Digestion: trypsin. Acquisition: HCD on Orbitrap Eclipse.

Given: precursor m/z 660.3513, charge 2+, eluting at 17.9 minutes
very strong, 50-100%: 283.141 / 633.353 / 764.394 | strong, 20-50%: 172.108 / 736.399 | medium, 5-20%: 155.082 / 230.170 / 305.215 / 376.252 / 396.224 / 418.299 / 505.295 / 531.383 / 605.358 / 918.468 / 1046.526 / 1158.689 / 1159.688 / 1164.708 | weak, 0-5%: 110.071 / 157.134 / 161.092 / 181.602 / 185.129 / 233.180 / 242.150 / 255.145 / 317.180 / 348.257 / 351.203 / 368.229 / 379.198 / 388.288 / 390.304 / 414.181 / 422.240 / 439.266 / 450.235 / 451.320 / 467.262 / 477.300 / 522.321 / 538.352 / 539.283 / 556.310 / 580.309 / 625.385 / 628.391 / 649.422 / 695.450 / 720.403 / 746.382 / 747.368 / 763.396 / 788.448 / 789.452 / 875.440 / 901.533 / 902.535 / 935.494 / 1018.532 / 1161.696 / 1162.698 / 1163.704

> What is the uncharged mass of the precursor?
Multiplying (m/z − 1.00728) by 2 gives a neutral mass of 1318.688 Da.

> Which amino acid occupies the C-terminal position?
That is alanine (A).

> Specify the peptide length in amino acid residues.
Length: 10 residues.

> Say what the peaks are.
161.09 y2 +AA; 556.31 y6; 376.25 b1 +[+304.2071]-A; 505.30 b2 +E; 633.35 b3 +Q; 764.39 b4 +M; 918.47 b6 +PG; 1046.53 b7 +Q; 539.28 y6-NH3; 746.38 b4-H2O; 747.37 b4-NH3; 348.26 a1; 477.30 a2; 605.36 a3; 736.40 a4; 1018.53 a7; 155.08 int(PG); 157.13 int(LA-CO); 185.13 int(LA); 242.15 int(QL); 283.14 int(PGQ); 396.22 int(PGQL); 414.18 int(QMPG); 467.26 int(PGQLA); 305.22 intact tag

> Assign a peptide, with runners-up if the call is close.
* [+304.2071]-AEQMPGQLAA (confidence 99%)